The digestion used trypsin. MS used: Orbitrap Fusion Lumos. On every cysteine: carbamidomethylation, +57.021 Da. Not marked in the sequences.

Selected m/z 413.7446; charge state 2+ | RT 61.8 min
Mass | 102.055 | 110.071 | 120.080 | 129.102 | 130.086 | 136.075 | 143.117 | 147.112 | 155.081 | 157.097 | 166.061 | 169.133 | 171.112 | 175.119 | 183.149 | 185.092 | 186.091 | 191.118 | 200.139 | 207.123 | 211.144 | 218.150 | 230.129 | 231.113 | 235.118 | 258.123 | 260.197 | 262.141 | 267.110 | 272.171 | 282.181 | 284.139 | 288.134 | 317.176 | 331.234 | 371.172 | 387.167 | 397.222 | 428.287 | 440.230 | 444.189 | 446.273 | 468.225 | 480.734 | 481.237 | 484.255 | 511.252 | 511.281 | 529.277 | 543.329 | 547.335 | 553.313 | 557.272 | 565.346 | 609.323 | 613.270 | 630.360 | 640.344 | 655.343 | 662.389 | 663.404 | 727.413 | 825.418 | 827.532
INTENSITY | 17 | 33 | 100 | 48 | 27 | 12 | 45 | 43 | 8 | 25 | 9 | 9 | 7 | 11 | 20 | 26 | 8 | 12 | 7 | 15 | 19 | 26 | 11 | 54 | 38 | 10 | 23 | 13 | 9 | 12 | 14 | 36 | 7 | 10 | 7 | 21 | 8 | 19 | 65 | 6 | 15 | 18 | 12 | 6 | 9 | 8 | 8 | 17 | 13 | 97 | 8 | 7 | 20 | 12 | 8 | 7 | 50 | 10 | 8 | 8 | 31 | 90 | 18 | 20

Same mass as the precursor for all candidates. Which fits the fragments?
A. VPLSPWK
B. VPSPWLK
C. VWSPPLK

VPSPWLK, option B. Matched b and y fragment ions: 3 for A, 7 for B and 3 for C.

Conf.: 0.99
Peak annotations: [(147.112, "y1+"), (260.197, "y2+"), (446.273, "y3+"), (543.329, "y4+"), (272.171, "y4++"), (630.360, "y5+"), (727.413, "y6+"), (129.102, "y1-H2O+"), (130.086, "y1-NH3+"), (169.133, "a2+"), (371.172, "SPW internal"), (397.222, "PWL internal"), (468.225, "PSPW internal"), (484.255, "SPWL internal")]